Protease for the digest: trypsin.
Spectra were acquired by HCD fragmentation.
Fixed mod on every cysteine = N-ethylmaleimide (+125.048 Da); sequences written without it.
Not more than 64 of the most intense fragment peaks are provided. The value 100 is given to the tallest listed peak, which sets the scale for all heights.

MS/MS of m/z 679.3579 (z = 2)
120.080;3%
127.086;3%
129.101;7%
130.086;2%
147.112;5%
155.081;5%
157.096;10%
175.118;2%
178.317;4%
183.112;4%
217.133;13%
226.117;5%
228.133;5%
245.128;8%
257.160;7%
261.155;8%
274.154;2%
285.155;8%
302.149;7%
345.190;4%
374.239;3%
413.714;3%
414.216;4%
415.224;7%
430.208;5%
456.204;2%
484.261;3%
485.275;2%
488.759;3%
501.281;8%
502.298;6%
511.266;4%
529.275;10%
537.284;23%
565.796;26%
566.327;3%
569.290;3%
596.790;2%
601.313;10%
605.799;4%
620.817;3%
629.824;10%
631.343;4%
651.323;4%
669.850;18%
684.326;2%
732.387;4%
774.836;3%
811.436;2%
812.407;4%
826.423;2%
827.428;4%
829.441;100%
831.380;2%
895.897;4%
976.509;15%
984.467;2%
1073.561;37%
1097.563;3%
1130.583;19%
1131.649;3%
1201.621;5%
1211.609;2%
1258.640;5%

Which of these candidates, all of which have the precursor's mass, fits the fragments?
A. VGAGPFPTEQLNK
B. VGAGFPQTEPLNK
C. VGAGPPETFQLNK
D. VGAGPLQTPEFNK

Select A (VGAGPFPTEQLNK).

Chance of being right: 99%
Peak identities:
147.112  y1
261.155  y2
374.239  y3
502.298  y4
631.343  y5
732.387  y6
829.441  y7
415.224  y7++
976.509  y8
488.759  y8++
1073.561  y9
537.284  y9++
1130.583  y10
565.796  y10++
1201.621  y11
601.313  y11++
1258.640  y12
629.824  y12++
157.096  b2
228.133  b3
285.155  b4
529.275  b6
1097.563  b11
1211.609  b12
130.086  y1-NH3
485.275  y4-NH3
811.436  y7-H2O
812.407  y7-NH3
620.817  y12-H2O++
511.266  b6-H2O
129.101  a2
257.160  a4
501.281  a6
127.086  internal-GP-CO
155.081  internal-GP
217.133  internal-PF-CO
226.117  internal-AGP
245.128  internal-PF
302.149  internal-GPF
569.290  internal-PTEQL
120.080  immonium F